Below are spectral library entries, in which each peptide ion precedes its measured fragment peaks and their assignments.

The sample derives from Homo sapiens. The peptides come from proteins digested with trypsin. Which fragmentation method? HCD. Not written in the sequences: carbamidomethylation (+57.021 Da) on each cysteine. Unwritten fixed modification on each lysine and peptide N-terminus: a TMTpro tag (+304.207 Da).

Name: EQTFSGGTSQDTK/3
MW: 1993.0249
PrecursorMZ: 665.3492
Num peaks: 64
120.081 100 immonium F
159.076 9 internal GT
170.092 7
171.076 12 internal TS-H2O
181.060 7
189.087 8 internal TS
198.087 8 internal SQ-H2O
199.071 5
200.103 6
202.082 8 internal SGG
216.098 23 internal SQ
227.747 5
230.170 12
233.181 7
244.092 5 internal QD
257.124 7
267.108 6
285.119 11
303.129 6 internal SGGT
305.214 15 tag ion
314.098 7
323.181 18
331.124 6 internal SQD
332.186 6
380.713 6
382.718 7
388.288 8
389.225 13 y4-H2O++
396.714 7
406.264 6 a1
434.257 36 b1
440.230 10
449.234 10
451.320 75 y1
468.740 5
552.367 76 y2
562.315 55 b2
608.338 5
619.339 6
635.371 10 a3
637.365 6
645.352 37 b3-H2O
649.383 13 y3-H2O
663.363 91 b3
667.394 89 y3
760.417 5
777.439 7 y4-H2O
778.425 25 y4-NH3
782.436 19 a4
792.420 11 b4-H2O
795.452 21 y4
810.430 47 b4
869.470 5 a5
879.452 9 b5-H2O
882.483 19 y5
897.463 34 b5
936.477 6 b6-H2O
954.484 25 b6
983.517 6 a7
1011.505 24 b7
1084.558 7 a8
1094.545 6 b8-H2O
1112.554 7 b8
1169.625 6
Estimated confidence: 99%

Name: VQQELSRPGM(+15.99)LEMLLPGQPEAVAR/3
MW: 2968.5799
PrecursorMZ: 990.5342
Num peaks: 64
110.071 15
159.091 4
175.119 18 y1
227.752 4
230.171 6
245.128 4
283.140 5 internal PGQ
298.139 5 internal PEA
305.215 7 tag ion
376.289 5 a1
404.284 12 b1
416.261 16 y4
418.299 7
451.320 9
517.368 6
532.341 6 b2
573.330 5 b7++
642.356 8 y6
645.426 4
721.425 4
789.443 5 b4
802.402 13
812.950 5
847.486 4
878.468 4
902.534 4 b5
907.470 4 y9-NH3
910.472 4 b13++
924.488 32 y9
935.014 8
945.838 7
963.530 4
967.515 5
969.200 46 parent-CH4SO+++
969.534 100 parent-CH4SO+++ iso1
985.526 4
987.539 5
1005.557 6
1023.554 6 b15++
1037.570 7 y10
1059.076 4
1059.583 6
1104.624 10
1128.632 6 b7-NH3
1150.655 4 y11
1157.586 11
1228.626 11
1251.653 7
1281.692 8 y12
1282.714 4 b9-NH3
1301.700 4
1337.699 7
1364.223 5
1365.698 8
1372.235 9
1372.730 36
1387.223 5
1396.725 5
1398.214 4
1404.727 5
1405.224 12
1407.734 6
1436.720 4
1760.928 7 y17-CH4SO
Estimated confidence: 85%
Alternatives: VQQELSRPGMLEM(+15.99)LLPGQPEAVAR, probability 10%

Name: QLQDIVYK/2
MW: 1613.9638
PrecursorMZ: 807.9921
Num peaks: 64
110.071 16
120.081 9
136.075 10 immonium Y
175.119 13
226.118 4
227.752 4
230.172 32
232.179 9
233.181 15
305.216 31 tag ion
322.242 4
323.226 6
357.176 8 internal LQD
388.289 9
390.305 4
405.280 17 a1
418.300 11
433.275 77 b1
451.322 62 y1
470.259 4 internal LQDI
475.322 4
518.364 9 a2
546.358 29 b2
564.316 7
564.404 4
614.385 57 y2
638.384 4
646.422 6 a3
674.417 23 b3
709.422 7
711.386 4
712.385 5
713.453 34 y3
732.421 4
742.908 3
743.894 4
744.394 6
768.405 11
772.420 5 b4-NH3
775.893 4
789.443 100 b4
799.478 7 parent-NH3++
817.473 4
826.537 23 y4
874.531 10 a5
902.528 54 b5
941.564 17 y5
973.600 5 a6
1001.595 50 b6
1013.534 4
1052.598 4 y6-NH3
1069.621 11 y6
1164.662 17 b7
1182.701 13 y7
1310.757 7
1385.814 5
1436.812 4
1437.836 5
1440.824 5
1452.845 8
1453.842 22
1454.836 26
1457.844 19
1458.851 26
Estimated confidence: 99%

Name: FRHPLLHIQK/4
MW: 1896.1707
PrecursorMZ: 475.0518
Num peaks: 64
110.071 100 immonium H
115.087 2
136.075 8
175.119 2
181.060 6
199.071 3
223.155 7 internal LH-CO
230.172 6
241.082 6
251.150 5 internal LH
281.189 4
281.680 5 y2-NH3++
304.696 4 b2++
305.216 12 tag ion
309.866 4
310.103 3
362.237 6
364.712 3 b3-NH3++
373.226 4 b3++
376.252 2
388.290 5
393.249 5
408.261 4
418.299 11
421.752 4 b4++
436.256 18
444.292 4
447.326 5
451.321 37 y1
455.783 3
464.297 17
464.726 12
469.781 3 b5-NH3++
477.801 3
478.294 29 b5++
520.838 15
526.321 3 b6-NH3++
532.343 2
534.337 3
534.835 45 b6++
537.301 4
561.370 5 y2-H2O
562.353 17 y2-NH3
565.296 21
579.380 28 y2
580.687 3
581.359 4
589.367 23
591.361 3 b2-NH3
600.383 3
603.365 36 b7++
608.385 4 b2
659.906 4 b8++
666.345 4
687.412 5
692.464 8 y3
694.340 17
724.434 3
728.416 4 b3-NH3
910.532 2
911.536 3
1040.670 6 a6
1048.595 3
1068.663 10 b6
Estimated confidence: 99%

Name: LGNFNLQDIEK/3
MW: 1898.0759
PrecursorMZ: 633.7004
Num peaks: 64
110.071 8
120.081 83 immonium F
183.113 3
200.139 6 internal NL-CO
201.123 10
217.097 4
226.082 4
227.066 6
228.134 4 internal NL
230.172 8
233.181 4
242.150 6 internal LQ
244.093 14 internal QD
245.092 4
262.118 11 internal NF
274.118 7
281.681 3 y2-H2O++
305.215 12 tag ion
330.181 5
340.149 4
346.210 3
354.723 2
357.176 8 internal LQD
368.720 4
375.202 3 internal FNL
388.290 5
390.305 8 a1
394.717 4
403.230 4
416.156 3
418.300 40 b1
450.319 3
451.264 4
451.321 52 y1
459.766 4 y5-H2O++
475.321 19 b2
482.284 11
484.219 3
492.348 2
537.798 3
561.369 7 a3
562.352 14 y2-H2O
579.358 3
580.363 74 y2
588.359 4
589.364 100 b3
595.313 3
693.447 24 y3
708.437 15 a4
736.432 45 b4
753.457 3
790.465 3 y4-H2O
805.453 4
808.474 34 y4
822.479 9 a5
833.448 6 b5-NH3
849.472 3
850.474 75 b5
918.528 3 y5-H2O
919.504 7 y5-NH3
935.562 5 a6
936.533 8 y5
963.558 14 b6
1206.644 7 b8
Estimated confidence: 99%

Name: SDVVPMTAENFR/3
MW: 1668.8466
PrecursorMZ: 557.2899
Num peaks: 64
110.071 5
116.070 2
120.081 4 immonium F
145.097 3 internal TA-CO
153.102 29
158.092 3 y1-NH3
173.092 5 internal TA
175.119 11 y1
201.087 7 internal AE
201.105 24 internal PM-CO
229.100 10 internal PM
230.171 2
233.095 2 internal MT
234.123 2
244.093 1 internal EN
272.124 8
286.121 2
294.694 5
305.160 3 y2-NH3
305.216 3 tag ion
312.137 3 internal PMT-H2O
322.187 3 y2
330.148 4 internal PMT
330.213 2
365.731 3
385.207 2
388.289 2
392.247 3 b1
401.184 2 internal PMTA
419.203 3 y3-NH3
435.288 2
436.230 9 y3
451.322 8
457.791 2
474.224 2 y8-H2O++
474.724 3
483.729 2
506.271 3
507.274 100 b2
530.230 2 internal PMTAE
565.271 6 y4
578.347 13 a3
588.381 7
605.344 3
606.341 76 b3
636.307 13 y5
659.416 5
677.415 7 a4
693.328 2
705.409 24 b4
719.344 1 y6-H2O
720.341 2
730.457 4
737.355 36 y6
761.456 2
850.385 4 y7-H2O
851.386 5
868.395 19 y7
869.398 22
922.424 2
947.437 3 y8-H2O
948.433 5 y8-NH3
965.448 27 y8
966.451 42
Estimated confidence: 99%